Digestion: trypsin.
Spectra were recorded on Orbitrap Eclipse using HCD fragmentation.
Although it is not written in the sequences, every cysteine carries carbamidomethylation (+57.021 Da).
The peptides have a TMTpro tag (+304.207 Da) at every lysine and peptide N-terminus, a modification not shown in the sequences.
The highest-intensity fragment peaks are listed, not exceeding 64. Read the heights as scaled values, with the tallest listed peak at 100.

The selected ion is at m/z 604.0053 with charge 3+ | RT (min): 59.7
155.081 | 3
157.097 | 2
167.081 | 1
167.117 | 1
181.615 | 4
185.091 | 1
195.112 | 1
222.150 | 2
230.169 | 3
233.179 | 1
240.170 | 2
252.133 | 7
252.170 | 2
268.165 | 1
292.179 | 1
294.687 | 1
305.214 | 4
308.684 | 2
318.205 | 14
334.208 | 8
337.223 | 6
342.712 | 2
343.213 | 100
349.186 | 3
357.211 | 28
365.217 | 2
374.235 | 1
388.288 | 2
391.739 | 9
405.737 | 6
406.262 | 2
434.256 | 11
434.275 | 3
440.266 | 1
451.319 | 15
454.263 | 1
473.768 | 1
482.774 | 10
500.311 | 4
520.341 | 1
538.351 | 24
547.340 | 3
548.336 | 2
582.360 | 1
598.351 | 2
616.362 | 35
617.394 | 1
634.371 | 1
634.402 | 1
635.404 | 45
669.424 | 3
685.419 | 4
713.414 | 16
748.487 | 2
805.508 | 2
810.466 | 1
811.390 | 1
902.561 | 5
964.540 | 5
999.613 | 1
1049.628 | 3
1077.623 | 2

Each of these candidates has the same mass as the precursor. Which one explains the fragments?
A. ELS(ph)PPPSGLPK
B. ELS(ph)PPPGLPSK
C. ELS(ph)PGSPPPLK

Answer B: ELS(ph)PPPGLPSK. Compare the matched b and y ions: 8 for A, 12 for B and 6 for C.

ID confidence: high, 99%
Fragment annotation:
int(PG) 155.081
int(PS-CO) 157.097
int(PS-H2O) 167.081
int(PP-CO) 167.117
int(PS) 185.091
int(PP) 195.112
int(PPG) 252.133
int(PGL) 268.165
cleaved tag 305.214
y3++ 318.205
int(PPPG) 349.186
int(PPGL) 365.217
a1 406.262
b1 434.256
y1 451.319
y7++ 500.311
y2-H2O 520.341
y2 538.351
b2 547.340
b3-H3PO4 616.362
y3-H2O 617.394
y3 635.404
b4-H3PO4 713.414
y4 748.487
y5 805.508
b5-H3PO4 810.466
b4 811.390
y6 902.561
b7-H3PO4 964.540
y7 999.613
b8-H3PO4 1077.623